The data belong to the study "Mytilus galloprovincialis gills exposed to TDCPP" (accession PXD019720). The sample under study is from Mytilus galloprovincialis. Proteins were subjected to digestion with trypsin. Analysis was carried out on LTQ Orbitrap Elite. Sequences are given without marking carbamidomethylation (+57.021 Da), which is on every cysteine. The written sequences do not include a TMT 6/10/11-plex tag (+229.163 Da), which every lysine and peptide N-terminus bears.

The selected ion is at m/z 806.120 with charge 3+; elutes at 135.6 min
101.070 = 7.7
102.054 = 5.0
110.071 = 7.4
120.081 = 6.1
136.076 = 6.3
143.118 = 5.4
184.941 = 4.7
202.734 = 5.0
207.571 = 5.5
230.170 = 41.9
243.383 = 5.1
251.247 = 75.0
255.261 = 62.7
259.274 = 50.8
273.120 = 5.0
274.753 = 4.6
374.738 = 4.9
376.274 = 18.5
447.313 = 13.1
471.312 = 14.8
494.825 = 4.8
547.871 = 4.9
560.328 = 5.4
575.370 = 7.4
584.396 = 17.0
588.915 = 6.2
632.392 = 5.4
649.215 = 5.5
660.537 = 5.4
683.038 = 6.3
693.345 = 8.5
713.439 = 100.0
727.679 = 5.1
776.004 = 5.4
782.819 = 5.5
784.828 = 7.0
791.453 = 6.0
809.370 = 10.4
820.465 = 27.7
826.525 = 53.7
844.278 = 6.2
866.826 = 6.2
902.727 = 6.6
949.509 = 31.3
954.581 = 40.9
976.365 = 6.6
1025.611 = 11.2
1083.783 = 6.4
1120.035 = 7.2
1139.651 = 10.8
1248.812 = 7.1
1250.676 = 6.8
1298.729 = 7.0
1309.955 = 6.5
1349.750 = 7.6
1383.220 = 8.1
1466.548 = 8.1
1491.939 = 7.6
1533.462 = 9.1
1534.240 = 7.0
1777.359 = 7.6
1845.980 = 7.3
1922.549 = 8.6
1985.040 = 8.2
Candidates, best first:
1) QLLELQANSAAVESTGQAK (99%)
Modifications: only the fixed ones
Formula: C98[13C]8H180N26[15N]2O35
Theoretical neutral mass: 2415.3375 Da
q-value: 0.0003
Neutral mass: 2415.338 Da
Residues the ladder does not order: Q1-L2, S9-V12, S14-T15
Peaks accounted for:
376.274	y1
447.313	y2
575.370	y3
632.392	y4
820.465	y6
949.509	y7
471.312	b2
584.396	b3
713.439	b4
826.525	b5
954.581	b6
1025.611	b7
1139.651	b8
273.120	int(ANS)
101.070	immonium Q
102.054	immonium E
230.170	cleaved tag